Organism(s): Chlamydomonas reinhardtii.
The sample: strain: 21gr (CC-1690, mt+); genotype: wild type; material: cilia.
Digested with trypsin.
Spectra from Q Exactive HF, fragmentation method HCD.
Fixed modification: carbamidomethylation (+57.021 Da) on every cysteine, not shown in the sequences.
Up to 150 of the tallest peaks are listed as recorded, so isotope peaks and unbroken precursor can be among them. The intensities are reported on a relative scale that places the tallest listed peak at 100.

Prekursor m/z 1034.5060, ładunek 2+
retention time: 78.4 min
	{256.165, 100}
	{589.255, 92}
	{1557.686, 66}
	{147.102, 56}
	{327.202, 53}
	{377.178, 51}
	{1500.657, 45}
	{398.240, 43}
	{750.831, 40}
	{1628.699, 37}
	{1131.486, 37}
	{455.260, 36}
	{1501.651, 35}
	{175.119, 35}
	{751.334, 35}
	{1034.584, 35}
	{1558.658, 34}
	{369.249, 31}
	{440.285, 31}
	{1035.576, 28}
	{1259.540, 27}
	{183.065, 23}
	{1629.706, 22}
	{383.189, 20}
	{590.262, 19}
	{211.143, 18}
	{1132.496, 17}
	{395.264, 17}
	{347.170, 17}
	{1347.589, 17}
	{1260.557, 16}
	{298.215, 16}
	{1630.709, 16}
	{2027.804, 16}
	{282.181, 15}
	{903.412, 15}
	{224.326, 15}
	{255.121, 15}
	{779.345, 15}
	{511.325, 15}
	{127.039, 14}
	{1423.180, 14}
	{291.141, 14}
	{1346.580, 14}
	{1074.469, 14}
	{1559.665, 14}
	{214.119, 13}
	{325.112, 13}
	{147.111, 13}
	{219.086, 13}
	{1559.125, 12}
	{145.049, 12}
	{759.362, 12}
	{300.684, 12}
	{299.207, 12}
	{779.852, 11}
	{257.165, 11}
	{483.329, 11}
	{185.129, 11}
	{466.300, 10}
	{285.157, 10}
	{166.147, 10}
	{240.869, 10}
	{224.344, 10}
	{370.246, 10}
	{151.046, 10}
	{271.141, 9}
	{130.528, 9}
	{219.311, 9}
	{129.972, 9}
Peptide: AAILAAGPGSGAGGGGGSGLPDSDR, 0.99
Mods: none; Mass error: -0.3 ppm; Intensity explained: 56%; Cleavages seen: 14 of 24; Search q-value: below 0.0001; Order taken from the database: A1-I3, P8-G9, G11-A12, G17-S18, G19-L20, P21-D22, S23-D24
Peak labels: 175.119 [y1] | 185.129 [int(AI)] | 211.143 [int(LP)] | 256.165 [b3] | 369.249 [b4] | 377.178 [y3] | 383.189 [int(GLPD)] | 440.285 [b5] | 483.329 [a6] | 511.325 [b6] | 589.255 [y5] | 590.262 [y5 13C] | 750.831 [y18²⁺] | 751.334 [y18²⁺ 13C] | 759.362 [y7] | 779.345 [y19²⁺] | 779.852 [y19²⁺ 13C] | 903.412 [y9] | 1074.469 [y12] | 1131.486 [y13] | 1132.496 [y13 13C] | 1259.540 [y15] | 1346.580 [y16] | 1347.589 [y16 13C] | 1500.657 [y18] | 1501.651 [y18 13C] | 1557.686 [y19] | 1628.699 [y20] | 1629.706 [y20 13C] | 1630.709 [y20 13C2]